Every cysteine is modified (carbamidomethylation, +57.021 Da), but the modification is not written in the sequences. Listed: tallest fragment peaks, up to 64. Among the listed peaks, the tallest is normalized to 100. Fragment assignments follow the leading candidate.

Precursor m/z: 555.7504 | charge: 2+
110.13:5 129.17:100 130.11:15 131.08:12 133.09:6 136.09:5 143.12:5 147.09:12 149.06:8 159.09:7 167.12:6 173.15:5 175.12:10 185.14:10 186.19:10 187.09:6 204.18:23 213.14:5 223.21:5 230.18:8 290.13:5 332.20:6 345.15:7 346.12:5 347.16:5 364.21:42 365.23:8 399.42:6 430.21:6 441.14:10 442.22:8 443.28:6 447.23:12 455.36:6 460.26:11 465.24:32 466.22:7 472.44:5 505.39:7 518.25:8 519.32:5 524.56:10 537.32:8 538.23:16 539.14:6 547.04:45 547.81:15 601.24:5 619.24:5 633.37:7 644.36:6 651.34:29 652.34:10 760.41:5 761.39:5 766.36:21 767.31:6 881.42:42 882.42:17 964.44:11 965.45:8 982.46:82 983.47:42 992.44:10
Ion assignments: 147.09 [y_1 +K], 204.18 [y_2 +G], 364.21 [y_3 +C], 465.24 [y_4 +T], 651.34 [y_5 +W], 766.36 [y_6 +D], 881.42 [y_7 +D], 441.14 [y_7 2+], 982.46 [y_8 +T], 230.18 [b_2 +KT], 345.15 [b_3 +D], 460.26 [b_4 +D], 964.44 [b_8], 129.17 [y_1-H2O], 347.16 [y_3-NH3], 447.23 [y_4-H2O], 633.37 [y_5-H2O], 213.14 [b_2-NH3], 547.04 [parent-H2O 2+], 159.09 [Imm-W], 365.23 [y_3 iso1], 466.22 [y_4 iso1], 652.34 [y_5 iso1], 767.31 [y_6 iso1], 882.42 [y_7 iso1], 983.47 [y_8 iso1]
ID: KTDDWTCGK, 0.99
Elemental formula: C46H71N13O17S | Cleavages seen: 8 of 8 | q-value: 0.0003 | Protein's organism: Trypanosoma brucei | Order taken from the database: none

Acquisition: The sample was taken from Trypanosoma brucei. Recorded for this sample: strain: procyclic form 29-13; material: mitochondrial extract; extract: streptavidin pulldown of biotinylated proteins; genotype: RESC6-TurboID, RESC14 RNAi. Enzyme used for proteolysis: trypsin. Precursors were fragmented using HCD; instrument: Orbitrap Fusion Lumos. Fragments were measured at unit resolution, so match them within 0.5 m/z.